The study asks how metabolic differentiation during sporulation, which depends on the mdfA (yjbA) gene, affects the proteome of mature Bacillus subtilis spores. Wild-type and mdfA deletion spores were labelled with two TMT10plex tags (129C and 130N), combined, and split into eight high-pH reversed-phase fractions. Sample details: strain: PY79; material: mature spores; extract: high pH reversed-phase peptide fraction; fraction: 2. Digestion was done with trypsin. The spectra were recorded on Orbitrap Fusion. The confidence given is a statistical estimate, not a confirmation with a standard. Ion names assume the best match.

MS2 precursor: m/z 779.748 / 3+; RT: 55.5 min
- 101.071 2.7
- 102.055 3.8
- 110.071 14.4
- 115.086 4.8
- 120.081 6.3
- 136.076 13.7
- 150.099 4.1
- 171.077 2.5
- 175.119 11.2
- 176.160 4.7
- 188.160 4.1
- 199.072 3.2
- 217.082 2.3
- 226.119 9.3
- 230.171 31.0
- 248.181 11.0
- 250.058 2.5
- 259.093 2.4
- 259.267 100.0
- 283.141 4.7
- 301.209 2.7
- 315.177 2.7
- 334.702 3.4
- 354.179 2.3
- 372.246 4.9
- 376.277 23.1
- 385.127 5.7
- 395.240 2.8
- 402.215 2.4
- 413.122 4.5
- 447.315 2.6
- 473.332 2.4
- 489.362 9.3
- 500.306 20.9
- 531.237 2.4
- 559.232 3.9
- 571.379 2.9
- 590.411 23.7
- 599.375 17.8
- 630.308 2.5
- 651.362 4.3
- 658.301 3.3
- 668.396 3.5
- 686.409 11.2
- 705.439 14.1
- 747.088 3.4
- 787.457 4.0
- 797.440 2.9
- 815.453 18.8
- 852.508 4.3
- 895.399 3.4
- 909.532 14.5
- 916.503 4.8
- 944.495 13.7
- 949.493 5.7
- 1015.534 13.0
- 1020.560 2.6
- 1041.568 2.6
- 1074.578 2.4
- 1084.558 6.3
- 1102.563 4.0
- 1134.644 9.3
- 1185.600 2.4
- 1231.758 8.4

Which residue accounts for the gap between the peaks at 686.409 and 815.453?
Gap of 129.044 observed, consistent with residue mass 129.043 for glutamate (E).

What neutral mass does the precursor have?
2336.222 Da, obtained as 3 × (m/z − 1.00728).

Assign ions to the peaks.
- 101.071: Q immonium
- 102.055: E immonium
- 120.081: F immonium
- 199.072: internal SE-18
- 217.082: internal SE
- 226.119: internal PQ
- 230.171: intact tag
- 259.093: internal EE
- 283.141: internal PQG
- 301.209: b1
- 372.246: b2
- 376.277: y1
- 489.362: y2
- 500.306: b3
- 571.379: a4
- 590.411: y3
- 599.375: b4
- 668.396: b5-18
- 686.409: b5
- 705.439: y4
- 787.457: a6
- 797.440: b6-18
- 815.453: b6
- 852.508: y5
- 909.532: y6
- 916.503: a7
- 944.495: b7
- 1015.534: b8
- 1020.560: y7-17
- 1084.558: b9-18
- 1102.563: b9
- 1134.644: y8
- 1185.600: b10-18

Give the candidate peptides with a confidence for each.
[TMT6plex]-AAQVSEEASTPQGFN[Deamidated]TLK[TMT6plex]
Reliability: firm, 99%
Other candidates: none close

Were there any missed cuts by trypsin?
None were missed.

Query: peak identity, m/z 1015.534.
The peak at m/z 1015.534 is b8: the first 8 residues (AAQVSEEA), charge 1+.

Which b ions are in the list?
b1, b2, b3, b4, b5, b6, b7, b8 and b9.

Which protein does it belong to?
General stress protein 13 (yugI, P80870), residues 95 to 112.